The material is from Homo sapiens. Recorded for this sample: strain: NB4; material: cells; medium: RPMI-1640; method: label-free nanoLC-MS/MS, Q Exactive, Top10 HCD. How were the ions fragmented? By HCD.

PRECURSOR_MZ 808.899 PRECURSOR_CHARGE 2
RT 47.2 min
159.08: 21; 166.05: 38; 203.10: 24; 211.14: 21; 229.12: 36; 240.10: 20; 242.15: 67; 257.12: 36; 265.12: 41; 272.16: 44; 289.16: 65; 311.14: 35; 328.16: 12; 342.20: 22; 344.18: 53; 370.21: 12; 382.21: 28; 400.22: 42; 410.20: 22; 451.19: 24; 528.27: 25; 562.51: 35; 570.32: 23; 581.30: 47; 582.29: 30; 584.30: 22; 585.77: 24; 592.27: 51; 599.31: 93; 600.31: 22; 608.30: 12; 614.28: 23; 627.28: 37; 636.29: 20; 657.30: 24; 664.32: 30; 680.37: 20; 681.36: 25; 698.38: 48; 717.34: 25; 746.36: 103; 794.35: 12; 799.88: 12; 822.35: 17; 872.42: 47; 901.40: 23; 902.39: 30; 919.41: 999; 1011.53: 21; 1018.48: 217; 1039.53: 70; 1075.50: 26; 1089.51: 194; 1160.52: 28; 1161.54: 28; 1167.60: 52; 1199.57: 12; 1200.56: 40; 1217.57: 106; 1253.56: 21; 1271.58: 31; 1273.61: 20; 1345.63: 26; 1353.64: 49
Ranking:
1) SALQQAVPTESTDNR (almost certain)
Modifications: none
Chemical formula: C65H109N21O27
Monoisotopic mass: 1615.7802 Da
Intensity explained: 66%
Precursor neutral mass: 1615.783 Da
Marked peaks: 159.08 = b2, 242.15 = internal LQ, 257.12 = internal QQ, 272.16 = b3, 289.16 = y2, 328.16 = internal QQA, 370.21 = internal LQQ, 382.21 = b4-H2O, 400.22 = b4, 528.27 = b5, 581.30 = b6-H2O, 582.29 = b6-NH3, 592.27 = y5, 599.31 = b6, 664.32 = y12-H2O++, 680.37 = b7-H2O, 681.36 = b7-NH3, 698.38 = b7, 822.35 = y7, 901.40 = y8-H2O, 919.41 = y8, 1018.48 = y9, 1089.51 = y10, 1199.57 = y11-H2O, 1217.57 = y11, 1345.63 = y12